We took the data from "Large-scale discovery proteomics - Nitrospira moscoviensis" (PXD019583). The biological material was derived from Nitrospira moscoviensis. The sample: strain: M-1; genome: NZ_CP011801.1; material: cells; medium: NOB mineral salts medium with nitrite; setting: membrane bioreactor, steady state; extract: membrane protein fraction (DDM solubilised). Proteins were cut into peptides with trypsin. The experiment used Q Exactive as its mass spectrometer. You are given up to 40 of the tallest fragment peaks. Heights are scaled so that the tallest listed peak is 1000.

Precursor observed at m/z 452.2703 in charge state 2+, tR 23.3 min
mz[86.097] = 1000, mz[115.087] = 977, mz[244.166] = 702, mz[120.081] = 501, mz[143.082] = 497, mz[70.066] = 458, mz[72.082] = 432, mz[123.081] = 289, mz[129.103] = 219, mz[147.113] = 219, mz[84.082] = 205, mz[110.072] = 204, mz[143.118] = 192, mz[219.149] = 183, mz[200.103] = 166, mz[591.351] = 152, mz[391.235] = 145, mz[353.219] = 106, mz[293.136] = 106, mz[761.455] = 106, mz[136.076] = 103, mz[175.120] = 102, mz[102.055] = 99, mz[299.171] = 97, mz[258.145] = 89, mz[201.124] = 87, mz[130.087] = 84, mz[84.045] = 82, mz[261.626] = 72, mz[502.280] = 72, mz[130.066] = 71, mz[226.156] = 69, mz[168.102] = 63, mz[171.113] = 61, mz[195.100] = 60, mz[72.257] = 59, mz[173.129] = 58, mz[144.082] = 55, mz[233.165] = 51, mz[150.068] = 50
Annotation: y1 147.11 | y2 244.17 | y3 391.24 | y5 591.35 | y7 761.46 | b2 143.08 | b3 200.10 | y1-H2O 129.10 | y1-NH3 130.09 | y2-H2O 226.16 | a2 115.09 | int GL-CO 143.12 | int GL 171.11 | int LS-CO 173.13 | int LS 201.12 | int GLS 258.15 | immonium P 70.07 | immonium K-NH3 84.08 | immonium L/I 86.10 | immonium F 120.08
Matches:
- AAGLSLFPK (confidence 99%)
Calculated monoisotopic mass: 902.5226 Da
Intensity explained: 72%
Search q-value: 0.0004
Taxon: Nitrospira moscoviensis